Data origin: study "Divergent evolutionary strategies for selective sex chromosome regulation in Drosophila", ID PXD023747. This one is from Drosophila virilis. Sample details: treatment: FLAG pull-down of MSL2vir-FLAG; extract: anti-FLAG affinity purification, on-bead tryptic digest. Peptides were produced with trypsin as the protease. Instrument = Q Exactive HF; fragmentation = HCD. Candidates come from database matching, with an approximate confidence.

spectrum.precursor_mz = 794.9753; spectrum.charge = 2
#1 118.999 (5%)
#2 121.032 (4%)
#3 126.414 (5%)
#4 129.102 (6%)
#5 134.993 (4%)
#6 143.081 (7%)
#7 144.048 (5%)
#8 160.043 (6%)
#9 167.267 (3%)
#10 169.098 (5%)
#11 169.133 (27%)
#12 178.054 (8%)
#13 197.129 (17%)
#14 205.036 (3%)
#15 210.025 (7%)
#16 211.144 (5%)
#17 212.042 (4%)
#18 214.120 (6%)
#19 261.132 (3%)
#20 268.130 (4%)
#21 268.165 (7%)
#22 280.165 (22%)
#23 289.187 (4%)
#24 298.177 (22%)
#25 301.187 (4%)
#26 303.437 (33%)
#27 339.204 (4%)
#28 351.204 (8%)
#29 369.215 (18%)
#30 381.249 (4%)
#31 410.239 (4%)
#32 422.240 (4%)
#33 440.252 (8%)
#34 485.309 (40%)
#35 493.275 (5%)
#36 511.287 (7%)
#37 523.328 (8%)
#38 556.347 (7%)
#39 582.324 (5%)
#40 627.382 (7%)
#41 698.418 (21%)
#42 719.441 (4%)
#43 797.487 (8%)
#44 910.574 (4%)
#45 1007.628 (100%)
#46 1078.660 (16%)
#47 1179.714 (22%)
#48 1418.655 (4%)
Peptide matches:
  AAAPVTAPLVAAAPVAAK, 0.99
Chemical formula: C73H125N19O20
Monoisotopic mass: 1587.9348 Da
Precursor error: +0.8 ppm
Intensity explained: 76%
Bond coverage: 12 of 17
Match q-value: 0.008
Cleavage: one end was not made by the enzyme
Order taken from the database: P4-V5, P14-V15, A16-K18
Peaks accounted for: 289.187 -> y3, 485.309 -> y5, 556.347 -> y6, 627.382 -> y7, 698.418 -> y8, 797.487 -> y9, 910.574 -> y10, 1007.628 -> y11, 1078.660 -> y12, 1179.714 -> y13, 143.081 -> b2, 214.120 -> b3, 410.239 -> b5, 511.287 -> b6, 582.324 -> b7, 129.102 -> y1-H2O, 493.275 -> b6-H2O, 169.098 -> internal AP, 169.133 -> internal PV-CO, 197.129 -> internal PV, 211.144 -> internal PL, 268.165 -> internal APV, 280.165 -> internal PVT-H2O, 298.177 -> internal PVT, 339.204 -> internal AAPV, 369.215 -> internal APVT, 381.249 -> internal APLV, 523.328 -> internal PLVAAA